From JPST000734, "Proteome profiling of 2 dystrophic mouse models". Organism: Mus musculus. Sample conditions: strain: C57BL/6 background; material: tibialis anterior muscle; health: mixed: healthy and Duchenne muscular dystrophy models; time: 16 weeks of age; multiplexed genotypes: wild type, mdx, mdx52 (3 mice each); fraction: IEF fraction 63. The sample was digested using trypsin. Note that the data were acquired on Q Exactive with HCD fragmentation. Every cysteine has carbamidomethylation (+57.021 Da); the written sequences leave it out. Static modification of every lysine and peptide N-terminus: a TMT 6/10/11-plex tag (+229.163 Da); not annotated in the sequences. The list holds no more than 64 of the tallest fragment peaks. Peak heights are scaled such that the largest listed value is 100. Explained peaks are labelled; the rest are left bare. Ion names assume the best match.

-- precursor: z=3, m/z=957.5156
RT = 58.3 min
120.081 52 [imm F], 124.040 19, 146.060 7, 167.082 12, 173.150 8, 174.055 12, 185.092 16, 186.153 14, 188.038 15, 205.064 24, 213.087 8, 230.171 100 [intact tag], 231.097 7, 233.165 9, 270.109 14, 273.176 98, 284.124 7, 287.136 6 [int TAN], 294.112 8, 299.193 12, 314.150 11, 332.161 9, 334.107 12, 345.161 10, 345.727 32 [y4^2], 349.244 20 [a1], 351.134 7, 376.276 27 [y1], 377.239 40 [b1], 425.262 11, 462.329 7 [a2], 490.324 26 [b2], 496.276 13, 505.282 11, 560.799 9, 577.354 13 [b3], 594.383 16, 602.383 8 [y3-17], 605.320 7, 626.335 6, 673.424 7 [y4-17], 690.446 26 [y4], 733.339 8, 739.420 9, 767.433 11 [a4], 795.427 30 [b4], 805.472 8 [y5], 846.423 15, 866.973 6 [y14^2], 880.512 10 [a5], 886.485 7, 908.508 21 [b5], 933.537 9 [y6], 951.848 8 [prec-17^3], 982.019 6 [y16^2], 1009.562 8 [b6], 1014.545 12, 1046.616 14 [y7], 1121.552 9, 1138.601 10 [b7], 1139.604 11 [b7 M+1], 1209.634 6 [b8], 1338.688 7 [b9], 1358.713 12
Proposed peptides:
#1 FLSW(+31.99)ITEAETTANVLQDASRK [0.90]
Mods: dioxidation on W4
Formula: C121[13C]8H206N30[15N]2O41
Share of listed intensity explained: 52%
Bond coverage: 14 of 20
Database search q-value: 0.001
Taxon: Mus musculus
Precursor neutral mass: 2869.525 Da
Order not fixed by the main ion series: T10-V14, A18-R20